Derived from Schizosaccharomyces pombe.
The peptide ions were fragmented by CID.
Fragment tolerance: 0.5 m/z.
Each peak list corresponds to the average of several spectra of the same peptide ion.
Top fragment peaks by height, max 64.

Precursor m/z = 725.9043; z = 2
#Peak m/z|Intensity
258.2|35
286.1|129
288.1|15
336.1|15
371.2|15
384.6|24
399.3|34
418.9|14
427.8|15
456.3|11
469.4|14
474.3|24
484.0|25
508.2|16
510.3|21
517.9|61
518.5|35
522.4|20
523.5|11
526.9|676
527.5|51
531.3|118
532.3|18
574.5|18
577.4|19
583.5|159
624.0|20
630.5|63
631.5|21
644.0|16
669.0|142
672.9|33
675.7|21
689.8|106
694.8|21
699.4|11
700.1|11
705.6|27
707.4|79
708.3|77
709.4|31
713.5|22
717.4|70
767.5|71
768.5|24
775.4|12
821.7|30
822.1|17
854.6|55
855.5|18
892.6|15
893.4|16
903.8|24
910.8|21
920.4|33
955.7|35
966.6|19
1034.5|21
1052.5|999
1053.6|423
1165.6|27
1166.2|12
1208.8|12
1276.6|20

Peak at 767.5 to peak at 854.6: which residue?
The difference is 87.1, which corresponds to serine (S), residue mass 87.0.

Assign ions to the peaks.
1052.5 y10 | 526.9 y10(2+) | 1053.6 y10 13C | 583.5 y11(2+) | 286.1 b3 | 531.3 y5 | 767.5 y7 | 630.5 y6 | 854.6 y8 | 955.7 y9 | 258.2 a3 | 399.3 b4 | 920.4 b9 | 1165.6 y11 | 474.3 y4 | 768.5 y7 13C | 1034.5 y10-H2O | 631.5 y6 13C | 1276.6 b13 | 855.5 y8 13C | 532.3 y5 13C

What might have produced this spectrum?
DGLIPTSHVGSVLR (confidence 0.99)

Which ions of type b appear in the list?
b3, b4, b9 and b13.

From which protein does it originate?
Myosin 1 light chain cam2 (cam2, O14008), residues 23 to 36.

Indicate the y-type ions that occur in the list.
y4, y5, y6, y7, y8, y9, y10 and y11.

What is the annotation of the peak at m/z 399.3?
Identity of m/z 399.3: b4 - the first 4 residues (DGLI), charge 1+.